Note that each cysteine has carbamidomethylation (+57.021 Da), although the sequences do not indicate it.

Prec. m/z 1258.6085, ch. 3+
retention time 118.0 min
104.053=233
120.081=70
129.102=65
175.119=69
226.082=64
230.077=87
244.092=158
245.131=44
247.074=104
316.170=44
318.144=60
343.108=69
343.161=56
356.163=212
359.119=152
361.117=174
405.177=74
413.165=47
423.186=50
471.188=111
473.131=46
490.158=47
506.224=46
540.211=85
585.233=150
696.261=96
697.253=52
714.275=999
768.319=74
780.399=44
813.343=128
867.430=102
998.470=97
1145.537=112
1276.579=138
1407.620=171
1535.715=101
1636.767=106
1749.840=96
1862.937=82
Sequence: (pyro)-QLMDNEVLMAFTSYATIILTKMMFMSSATAFQR, confident, 99%
Calculated mass: 3772.8047 Da
Bond coverage: 16 of 32
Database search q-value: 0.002
Taxon: Mus musculus
Peak annotations:
- 104.053: immonium M
- 120.081: immonium F
- 175.119: y1
- 226.082: int(NE-H2O)
- 230.077: int(DN)
- 244.092: int(NE)
- 245.131: int(LM)
- 247.074: int(MD)
- 316.170: int(LMA)
- 343.161: int(NEV)
- 356.163: b3
- 359.119: int(DNE)
- 361.117: int(MDN)
- 423.186: int(TSYA)
- 471.188: b4
- 490.158: int(MDNE)
- 585.233: b5
- 696.261: b6-H2O
- 697.253: b6-NH3
- 714.275: b6
- 780.399: y7
- 813.343: b7
- 867.430: y8
- 998.470: y9
- 1145.537: y10
- 1276.579: y11
- 1407.620: y12
- 1535.715: y13
- 1636.767: y14
- 1749.840: y15
- 1862.937: y16

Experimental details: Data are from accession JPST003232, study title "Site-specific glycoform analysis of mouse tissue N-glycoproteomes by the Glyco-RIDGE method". Sample source (organism): Mus musculus. Sample details: material: liver. The protease used was trypsin. Instrument of acquisition: LTQ Orbitrap Velos.